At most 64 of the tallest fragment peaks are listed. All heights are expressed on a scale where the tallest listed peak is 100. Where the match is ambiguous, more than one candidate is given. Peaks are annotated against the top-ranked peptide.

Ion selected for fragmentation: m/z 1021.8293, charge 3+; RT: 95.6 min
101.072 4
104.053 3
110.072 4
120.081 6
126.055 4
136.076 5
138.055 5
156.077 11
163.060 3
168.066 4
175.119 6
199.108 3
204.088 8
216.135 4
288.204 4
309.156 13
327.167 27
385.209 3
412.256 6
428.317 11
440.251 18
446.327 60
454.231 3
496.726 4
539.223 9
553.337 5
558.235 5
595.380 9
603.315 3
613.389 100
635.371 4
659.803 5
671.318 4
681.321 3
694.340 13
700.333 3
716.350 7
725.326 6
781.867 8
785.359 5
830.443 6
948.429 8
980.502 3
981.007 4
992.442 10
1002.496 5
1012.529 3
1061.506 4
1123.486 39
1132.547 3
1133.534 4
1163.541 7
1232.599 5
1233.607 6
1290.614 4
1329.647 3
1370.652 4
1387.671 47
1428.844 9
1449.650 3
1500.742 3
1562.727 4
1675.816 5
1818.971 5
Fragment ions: y1 156.077; y5 558.235; y6 671.318; y7 785.359; y8 948.429; y9 1061.506; y10 1132.547; y11 1233.607; y12 1290.614; y13 1387.671; y13^2+ 694.340; y14 1500.742; y27^3+ 1002.496; b5 539.223; b9 992.442; b9^2+ 496.726; b10 1123.486; b13 1449.650; b13^2+ 725.326; b14 1562.727; b14^2+ 781.867; b15 1675.816; y13-17 1370.652; int(PTQ-18) 309.156; int(PTQ) 327.167; int(PTQI) 440.251; int(PENL) 454.231; int(PTQII) 553.337; int(PGTALY) 603.315; Q immonium 101.072; M immonium 104.053; H immonium 110.072; Y immonium 136.076
Best candidate: GQSHEPENLMPTQIIPGTALYNIGDMVH isolated at M+1 (confidence 90%)
Formula: C133H208N36O43S2
Matched intensity: 49%
Backbone bonds with an ion: 16 of 27
Protein: Lysine-specific demethylase 3B (KDM3B, Q7LBC6)
Protein's organism: Homo sapiens
Measured neutral mass: 3062.466 Da (M+1 peak)
Order not shown by the fragments: Q2-E5, P6-L9, P11-Q13, G24-V27

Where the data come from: Organism(s): Homo sapiens. Conditions of this sample: material: kidney tissue; method: LC-MS/MS, Q Exactive HF. Acquired with HCD fragmentation.